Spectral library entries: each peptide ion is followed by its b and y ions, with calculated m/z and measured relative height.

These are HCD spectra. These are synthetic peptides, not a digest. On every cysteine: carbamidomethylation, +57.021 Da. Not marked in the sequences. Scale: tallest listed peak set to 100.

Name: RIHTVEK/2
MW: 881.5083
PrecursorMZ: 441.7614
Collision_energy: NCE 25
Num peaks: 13
147.113 69 y1
254.653 5 b4++
270.192 4 b2
276.155 44 y2
304.187 11 b5++
368.709 54 b6++
375.224 5 y3
407.251 15 b3
476.271 13 y4
508.299 5 b4
607.367 63 b5
726.414 4 y6
736.410 100 b6

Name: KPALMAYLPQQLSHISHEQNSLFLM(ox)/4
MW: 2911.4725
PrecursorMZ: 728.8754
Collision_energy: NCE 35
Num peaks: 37
166.053 100 y1
226.155 5 b2
279.137 32 y2
297.192 2 b3
306.681 1 b6++
388.212 1 b7++
410.276 6 b4
426.206 3 y3
444.754 1 b8++
493.281 1 b9++
541.317 3 b5
612.354 6 b6
621.339 3 b11++
639.345 1 b17+++
643.316 2 y16+++
677.881 1 b12++
682.359 2 b18+++
713.362 1 y18+++
725.046 6 b19+++
736.354 1 y12++
763.060 13 b20+++
775.417 9 b7
789.927 2 b14++
791.395 2 y20+++
792.071 21 b21+++
829.765 2 b22+++
846.469 1 b15++
878.788 1 b23+++
888.501 11 b8
889.985 1 b16++
958.514 2 b17++
1023.035 3 b18++
1087.065 1 b19++
1113.613 1 b10
1144.086 1 b20++
1187.602 1 b21++
1244.144 1 b22++

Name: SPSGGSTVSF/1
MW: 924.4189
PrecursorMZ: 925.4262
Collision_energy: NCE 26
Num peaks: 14
185.092 6 b2
253.118 5 y2
272.124 2 b3
329.146 4 b4
352.187 3 y3
386.167 23 b5
473.199 23 b6
574.247 32 b7
597.288 2 y6
654.309 9 y7
673.315 100 b8
741.341 7 y8
760.347 32 b9
838.394 9 y9

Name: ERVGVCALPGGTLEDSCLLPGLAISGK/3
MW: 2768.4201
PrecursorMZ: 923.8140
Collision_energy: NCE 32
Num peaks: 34
147.113 7 y1
204.134 7 y2
286.151 2 b2
291.166 20 y3
371.727 4 y8++
386.692 2 b7++
404.250 12 y4
475.287 12 y5
491.761 2 b9++
541.309 5 b5
588.372 3 y6
599.306 3 b12++
645.393 7 y7
701.340 5 b6
720.369 4 b14++
742.446 100 y8
772.377 14 b7
777.883 4 b15++
855.530 23 y9
885.461 81 b8
901.414 3 b17++
942.990 6 y19++
968.614 6 y10
1039.535 3 b10
1096.557 4 b11
1128.645 6 y11
1164.601 3 y23++
1197.604 6 b12
1215.677 5 y12
1310.688 5 b13
1330.703 6 y13
1439.731 6 b14
1459.746 3 y14
1554.758 3 b15

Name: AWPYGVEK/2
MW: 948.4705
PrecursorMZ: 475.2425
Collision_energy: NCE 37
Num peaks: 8
147.113 25 y1
258.124 34 b2
276.155 39 y2
346.684 12 y6++
375.224 13 y3
432.245 65 y4
595.309 56 y5
692.361 100 y6

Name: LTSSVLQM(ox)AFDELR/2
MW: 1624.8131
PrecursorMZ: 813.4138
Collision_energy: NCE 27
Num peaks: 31
175.119 11 y1
215.139 17 b2
288.203 13 y2
302.171 2 b3
389.203 8 b4
417.246 12 y3
488.271 19 b5
513.240 6 y8++
532.273 20 y4
569.782 11 y9++
601.356 7 b6
619.316 5 y10++
662.832 5 y11++
679.341 24 y5
706.348 13 y12++
729.414 4 b7
750.378 36 y6
756.872 5 y13++
876.450 4 b8
897.413 53 y7
947.487 2 b9
1025.472 73 y8
1094.555 2 b10
1138.556 100 y9
1209.582 3 b11
1237.625 16 y10
1324.657 13 y11
1338.625 1 b12
1411.689 20 y12
1451.709 1 b13
1512.736 1 y13

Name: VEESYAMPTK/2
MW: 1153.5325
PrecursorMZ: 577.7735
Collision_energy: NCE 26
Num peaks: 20
147.113 3 y1
229.118 75 b2
248.160 2 y2
345.213 47 y3
355.681 1 y6++
358.161 10 b3
399.197 1 y7++
445.193 3 b4
463.718 1 y8++
476.254 15 y4
528.239 3 y9++
547.291 19 y5
608.256 1 b5
679.293 3 b6
710.354 16 y6
797.386 37 y7
810.334 1 b7
926.429 100 y8
1008.434 1 b9
1055.471 24 y9

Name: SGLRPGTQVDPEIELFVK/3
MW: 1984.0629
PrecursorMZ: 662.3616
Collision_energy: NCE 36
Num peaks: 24
145.061 12 b2
147.113 31 y1
197.128 6 y3++
246.181 23 y2
258.145 6 b3
335.188 8 b7++
393.250 25 y3
399.217 25 b8++
414.246 74 b4
439.255 2 y7++
448.751 5 b9++
487.781 39 y8++
506.334 30 y4
568.320 15 b6
635.376 34 y5
669.368 46 b7
748.460 38 y6
797.426 100 b8
877.503 24 y7
896.495 13 b9
974.556 62 y8
1011.522 70 b10
1089.583 14 y9
1188.651 3 y10

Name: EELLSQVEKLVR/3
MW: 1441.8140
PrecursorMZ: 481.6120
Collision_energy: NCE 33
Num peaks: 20
175.119 7 y1
258.187 1 y4++
259.092 9 b2
274.187 4 y2
322.708 1 y5++
372.177 1 b3
372.242 6 y6++
387.271 9 y3
436.272 9 y7++
479.788 100 y8++
515.366 14 y4
536.330 50 y9++
572.293 1 b5
592.872 17 y10++
644.409 27 y5
657.393 1 y11++
743.477 31 y6
871.536 6 y7
958.568 13 y8
1071.652 1 y9

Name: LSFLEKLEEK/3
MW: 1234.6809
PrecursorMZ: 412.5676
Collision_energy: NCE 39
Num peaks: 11
147.113 96 y1
201.123 46 b2
276.155 59 y2
348.192 21 b3
405.198 53 y3
444.755 13 y7++
518.282 100 y4
518.290 100 y8++
646.377 84 y5
775.420 82 y6
888.504 58 y7

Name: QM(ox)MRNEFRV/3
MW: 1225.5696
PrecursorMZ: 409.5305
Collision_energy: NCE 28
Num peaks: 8
118.086 17 y1
274.187 11 y2
410.725 45 y6++
421.256 38 y3
476.245 100 y7++
549.763 15 y8++
555.253 8 b8++
664.341 16 y5

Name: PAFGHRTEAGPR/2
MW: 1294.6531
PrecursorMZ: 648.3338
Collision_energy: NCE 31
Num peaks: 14
169.097 20 b2
175.119 18 y1
272.172 8 y2
316.166 8 b3
373.187 7 b4
400.230 100 y4
490.755 24 y9++
510.246 9 b5
512.752 8 b10++
630.321 21 y6
666.347 8 b6
896.437 65 b8
967.474 8 b9
1024.496 21 b10

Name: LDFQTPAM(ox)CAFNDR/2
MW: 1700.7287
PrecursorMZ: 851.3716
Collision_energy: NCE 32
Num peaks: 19
175.119 24 y1
229.118 26 b2
290.146 6 y2
376.187 14 b3
404.189 12 y3
465.184 3 y7++
504.245 7 b4
549.229 30 y9++
551.257 15 y4
599.753 9 y10++
605.293 9 b5
622.294 11 y5
782.325 22 y6
929.360 11 y7
1000.398 9 y8
1080.449 4 b9
1097.450 100 y9
1198.498 24 y10
1326.557 4 y11